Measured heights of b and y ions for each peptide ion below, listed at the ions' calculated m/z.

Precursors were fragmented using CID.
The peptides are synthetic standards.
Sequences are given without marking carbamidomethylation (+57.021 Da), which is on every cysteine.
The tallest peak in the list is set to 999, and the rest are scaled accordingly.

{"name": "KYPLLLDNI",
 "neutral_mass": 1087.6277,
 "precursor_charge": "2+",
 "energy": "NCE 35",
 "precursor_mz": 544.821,
 "peak_mz": [246.145,292.166,361.172,364.739,389.218,422.252,474.256,479.274,502.302,587.340,615.386,700.424,728.471,797.477,843.497,957.540,960.540],
 "abundance": [180,270,480,20,30,90,719,350,410,290,989,50,999,589,370,290,20],
 "label": ["y2","b2","y3","b6^2","b3","b7^2","y4","b8^2","b4","y5","b5","y6","b6","y7","b7","b8","y8"]}